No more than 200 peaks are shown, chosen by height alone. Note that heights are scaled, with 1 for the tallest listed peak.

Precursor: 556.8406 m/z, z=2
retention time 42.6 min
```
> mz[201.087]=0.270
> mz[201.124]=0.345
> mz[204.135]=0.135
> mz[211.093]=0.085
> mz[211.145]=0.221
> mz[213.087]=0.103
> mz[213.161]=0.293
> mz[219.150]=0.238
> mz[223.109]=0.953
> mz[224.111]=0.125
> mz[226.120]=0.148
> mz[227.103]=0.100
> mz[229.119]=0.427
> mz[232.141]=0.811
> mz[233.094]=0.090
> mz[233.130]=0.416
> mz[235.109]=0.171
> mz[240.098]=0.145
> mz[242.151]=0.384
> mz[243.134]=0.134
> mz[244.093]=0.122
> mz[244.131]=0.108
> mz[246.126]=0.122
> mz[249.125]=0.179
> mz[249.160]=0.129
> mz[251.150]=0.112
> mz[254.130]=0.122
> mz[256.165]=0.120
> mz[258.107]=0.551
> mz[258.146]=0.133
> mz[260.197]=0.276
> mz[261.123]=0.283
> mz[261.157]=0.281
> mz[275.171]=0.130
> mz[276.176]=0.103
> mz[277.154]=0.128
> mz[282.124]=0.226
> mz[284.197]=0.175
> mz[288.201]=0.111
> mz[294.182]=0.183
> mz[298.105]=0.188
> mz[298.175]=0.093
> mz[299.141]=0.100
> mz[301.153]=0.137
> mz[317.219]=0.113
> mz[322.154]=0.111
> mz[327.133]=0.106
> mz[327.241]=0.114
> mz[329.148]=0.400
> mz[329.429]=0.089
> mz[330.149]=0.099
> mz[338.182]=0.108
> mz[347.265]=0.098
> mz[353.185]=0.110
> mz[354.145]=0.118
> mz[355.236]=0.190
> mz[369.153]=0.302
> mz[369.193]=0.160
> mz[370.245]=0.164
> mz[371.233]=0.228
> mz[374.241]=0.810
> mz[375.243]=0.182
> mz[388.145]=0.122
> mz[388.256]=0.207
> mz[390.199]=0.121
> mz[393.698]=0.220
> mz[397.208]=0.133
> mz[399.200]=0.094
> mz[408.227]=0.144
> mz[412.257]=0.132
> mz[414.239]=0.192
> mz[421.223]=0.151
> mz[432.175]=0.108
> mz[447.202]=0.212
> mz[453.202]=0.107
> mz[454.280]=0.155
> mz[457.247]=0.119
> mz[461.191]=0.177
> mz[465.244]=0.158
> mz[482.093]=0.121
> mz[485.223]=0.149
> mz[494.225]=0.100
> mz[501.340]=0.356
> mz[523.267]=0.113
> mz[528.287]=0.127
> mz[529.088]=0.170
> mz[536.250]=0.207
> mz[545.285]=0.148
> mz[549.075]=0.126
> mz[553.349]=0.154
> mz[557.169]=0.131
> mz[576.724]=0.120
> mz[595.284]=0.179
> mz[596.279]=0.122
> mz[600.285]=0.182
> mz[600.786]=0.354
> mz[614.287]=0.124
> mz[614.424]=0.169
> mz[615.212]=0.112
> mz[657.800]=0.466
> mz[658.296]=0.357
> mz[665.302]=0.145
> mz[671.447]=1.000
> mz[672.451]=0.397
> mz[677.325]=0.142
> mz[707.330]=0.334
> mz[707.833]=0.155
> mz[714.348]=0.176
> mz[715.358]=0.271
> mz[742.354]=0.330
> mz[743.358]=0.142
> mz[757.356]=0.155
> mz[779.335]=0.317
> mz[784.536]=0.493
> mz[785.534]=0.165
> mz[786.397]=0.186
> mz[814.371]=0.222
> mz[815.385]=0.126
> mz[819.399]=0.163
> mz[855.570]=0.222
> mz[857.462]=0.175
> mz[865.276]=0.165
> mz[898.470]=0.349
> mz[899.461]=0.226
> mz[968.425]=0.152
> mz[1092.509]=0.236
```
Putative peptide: GAEALGLIQLK
Confidence in the match: almost certain, 99%
Calculated monoisotopic mass: 1111.6601 Da; Error: +5.9 ppm; Share of listed intensity explained: 19%; From protein: Phosphoserine aminotransferase (PSAT1, A0A3G1T1N2); Residues: 318-328; Organism: Galleria mellonella; Order taken from the database: G1-E3, L10-K11
Assigned peaks:
260.197  y2+
388.256  y3+
501.340  y4+
614.424  y5+
671.447  y6+
784.536  y7+
855.570  y8+
258.107  b3+
329.148  b4+
370.245  y3-H2O+
371.233  y3-NH3+
240.098  b3-H2O+
301.153  a4+
330.149  b4+ M+1
672.451  y6+ M+1
785.534  y7+ M+1

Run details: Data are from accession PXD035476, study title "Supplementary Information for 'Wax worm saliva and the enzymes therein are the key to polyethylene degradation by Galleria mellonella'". Species sampled: Galleria mellonella. The study asks whether wax worm (Galleria mellonella larva) saliva and its enzymes oxidize and depolymerize polyethylene. Saliva proteins were profiled by shotgun proteomics, and fractions from size exclusion and ion exchange chromatography were analysed to narrow down candidate oxidases. Saliva diluted in Tris-Cl/NaCl/DTT/glycerol buffer; tryptic peptides separated on Easy-nLC 1000 with PepMap C18 (15 cm), 60 min gradient; Q Exactive HF, data-dependent top-15 HCD, positive mode; Sequest/Proteome Discoverer search. Protein cleavage by trypsin. Recorded on Q Exactive HF.